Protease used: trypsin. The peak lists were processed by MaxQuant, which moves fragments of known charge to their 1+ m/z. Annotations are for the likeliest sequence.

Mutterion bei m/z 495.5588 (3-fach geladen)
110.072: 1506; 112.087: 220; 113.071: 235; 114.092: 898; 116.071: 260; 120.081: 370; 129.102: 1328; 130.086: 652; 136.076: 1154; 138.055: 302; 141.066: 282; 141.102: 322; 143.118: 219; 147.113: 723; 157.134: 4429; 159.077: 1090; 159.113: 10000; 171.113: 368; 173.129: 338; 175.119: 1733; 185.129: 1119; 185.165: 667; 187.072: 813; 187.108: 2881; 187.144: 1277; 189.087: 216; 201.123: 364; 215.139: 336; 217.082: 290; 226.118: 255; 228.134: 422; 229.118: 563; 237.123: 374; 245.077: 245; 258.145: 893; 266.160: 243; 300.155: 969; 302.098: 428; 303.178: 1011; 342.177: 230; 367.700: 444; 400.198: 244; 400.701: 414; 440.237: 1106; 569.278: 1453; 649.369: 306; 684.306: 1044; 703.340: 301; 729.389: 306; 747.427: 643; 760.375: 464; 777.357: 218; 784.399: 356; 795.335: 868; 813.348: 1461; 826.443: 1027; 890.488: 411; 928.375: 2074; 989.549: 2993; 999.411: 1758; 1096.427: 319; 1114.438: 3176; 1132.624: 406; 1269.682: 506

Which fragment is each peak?
y1 +R (175.119), y2 +Q (303.178), y3 +H (440.237), y4 +E (569.278), y5 +D (684.306), y6 +E (813.348), y7 +D (928.375), y8 +A (999.411), y9 +D (1114.438), b2 +SV (187.108), b3 +A (258.145), y6-H2O (795.335), y9-H2O (1096.427), a2 (159.113), internal VA-CO (143.118), internal AI-CO (157.134), internal DA-CO (159.077), internal VA (171.113), internal AI (185.129), internal DA (187.072), internal ID-CO (201.123), internal DE-CO (217.082), internal ID (229.118), internal DE (245.077), internal AID (300.155), internal DAD (302.098), immonium H (110.072), immonium R-NH3 (112.087)

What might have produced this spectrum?
SVAIDADEDEHQR - confident, 99%

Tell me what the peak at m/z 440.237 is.
The peak at m/z 440.237 belongs to y3, i.e. the last 3 residues (HQR), charge 1+.

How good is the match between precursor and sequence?
Compared with the calculated m/z (495.5586), the error amounts to +0.4 ppm.

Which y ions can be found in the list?
y1, y2, y3, y4, y5, y6, y7, y8 and y9.

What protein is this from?
Protein disulfide-isomerase (SFRICE_018487, A0A2H1VU96, Spodoptera frugiperda), residues 286 to 298 (not unique: other genes encoding it, 2).